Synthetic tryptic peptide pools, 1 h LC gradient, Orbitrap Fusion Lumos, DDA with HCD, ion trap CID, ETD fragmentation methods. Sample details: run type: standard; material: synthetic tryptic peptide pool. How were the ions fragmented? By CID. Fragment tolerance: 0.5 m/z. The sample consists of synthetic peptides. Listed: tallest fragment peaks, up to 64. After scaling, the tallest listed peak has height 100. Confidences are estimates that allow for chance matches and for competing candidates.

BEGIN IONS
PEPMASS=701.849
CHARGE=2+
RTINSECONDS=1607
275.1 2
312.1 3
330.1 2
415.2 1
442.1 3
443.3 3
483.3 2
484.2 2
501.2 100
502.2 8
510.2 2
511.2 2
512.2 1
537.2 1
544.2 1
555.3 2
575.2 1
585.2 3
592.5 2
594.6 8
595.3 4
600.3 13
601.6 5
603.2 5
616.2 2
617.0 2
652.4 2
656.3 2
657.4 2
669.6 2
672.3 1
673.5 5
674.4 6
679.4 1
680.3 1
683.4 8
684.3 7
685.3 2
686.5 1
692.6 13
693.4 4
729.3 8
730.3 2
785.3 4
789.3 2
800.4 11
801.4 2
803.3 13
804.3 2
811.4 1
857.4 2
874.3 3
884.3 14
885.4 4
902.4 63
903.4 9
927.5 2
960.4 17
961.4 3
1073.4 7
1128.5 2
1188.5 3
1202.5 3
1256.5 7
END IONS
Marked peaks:
y2 +QK 275.1
y4 +PE 501.2
y5 +V 600.3
y6 +E 729.3
y7 +A 800.4
y8 +C[Carbamidomethyl] 960.4
y9 +L 1073.4
y10 +E 1202.5
y11 2+ +T 652.4
b4 443.3
b5 +C[Carbamidomethyl] 603.2
b6 +A 674.4
b7 +E 803.3
b8 +V 902.4
b10 +PE 1128.5
b11 +Q 1256.5
b3-H2O 312.1
b5-H2O 585.2
b6-H2O 656.3
b7-H2O 785.3
b8-H2O 884.3
a8 874.3
prec-H2O 2+ 692.6
y4 iso1 502.2
y6 iso1 730.3
y7 iso1 801.4
b7 iso1 804.3
b8 iso1 903.4
y8 iso1 961.4
Potential peptides:
- VTELC[Carbamidomethyl]AEVPEQK (confidence 99%)
Modified residues: carbamidomethylation on C5; Explained intensity: 78%; Neutral mass: 1401.683 Da; Cleavage: one end was not made by the enzyme